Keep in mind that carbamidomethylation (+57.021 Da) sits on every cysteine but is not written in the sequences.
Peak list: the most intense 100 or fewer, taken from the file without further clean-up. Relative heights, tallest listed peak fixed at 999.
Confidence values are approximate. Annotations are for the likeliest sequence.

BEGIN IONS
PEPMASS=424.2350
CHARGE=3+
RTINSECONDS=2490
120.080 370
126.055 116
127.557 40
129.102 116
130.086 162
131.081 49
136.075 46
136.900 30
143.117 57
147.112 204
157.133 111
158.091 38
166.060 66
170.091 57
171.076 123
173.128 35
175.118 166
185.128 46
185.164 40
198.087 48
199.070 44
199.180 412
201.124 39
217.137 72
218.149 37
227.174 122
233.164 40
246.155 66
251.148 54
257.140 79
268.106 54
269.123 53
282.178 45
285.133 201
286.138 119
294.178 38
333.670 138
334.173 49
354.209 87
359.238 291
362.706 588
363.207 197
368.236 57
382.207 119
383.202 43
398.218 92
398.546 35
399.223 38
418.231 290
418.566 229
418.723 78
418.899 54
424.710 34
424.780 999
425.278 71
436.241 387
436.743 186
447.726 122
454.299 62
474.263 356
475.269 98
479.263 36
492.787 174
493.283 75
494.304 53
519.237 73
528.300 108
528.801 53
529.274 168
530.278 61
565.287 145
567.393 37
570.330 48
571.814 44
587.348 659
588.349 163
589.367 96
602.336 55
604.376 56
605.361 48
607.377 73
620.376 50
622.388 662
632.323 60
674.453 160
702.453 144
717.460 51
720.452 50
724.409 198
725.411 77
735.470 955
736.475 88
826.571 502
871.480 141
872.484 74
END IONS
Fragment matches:
mz,ion
175.118,y1+
246.155,y2+
359.238,y3+
474.263,y4+
587.348,y5+
294.178,y5++
724.409,y6+
362.706,y6++
871.480,y7+
436.241,y7++
492.787,y8++
528.300,y9++
571.814,y10++
158.091,y1-NH3+
570.330,y5-NH3+
198.087,b2-H2O+
199.070,b2-NH3+
269.123,b3-H2O+
382.207,b4-H2O+
529.274,b5-H2O+
333.670,b6-H2O++
447.726,b8-H2O++
418.231,precursor-H2O+++
157.133,internal-AI-CO
185.128,internal-AI
251.148,internal-HL
257.140,internal-FH-CO
285.133,internal-FH
398.218,internal-IFH
120.080,imm. F
334.173,b6-H2O++ isotope
363.207,y6++ isotope
399.223,internal-IFH isotope
418.566,precursor-H2O+++ isotope
418.899,precursor-H2O+++ 2nd isotope
436.743,y7++ isotope
475.269,y4+ isotope
528.801,y9++ isotope
530.278,b5-H2O+ isotope
588.349,y5+ isotope
725.411,y6+ isotope
872.484,y7+ isotope
Proposed peptide: QSAIFHLDIAR (0.99)
Modifications: none | Molecular formula: C57H91N17O16 | Intensity explained: 48% | Bonds covered: 10 of 10 | From protein: Eukaryotic elongation factor 2 kinase (efk-1, O01991) | Neutral mass: 1269.683 Da | Stretches of unproven order: none

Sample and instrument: The sample derives from Caenorhabditis elegans. Sample details: material: embryos; treatment: heat stress (26 °C); extract: GFP-Trap immunoprecipitation. Protease: trypsin. Measured on Orbitrap Exploris 480 (HCD).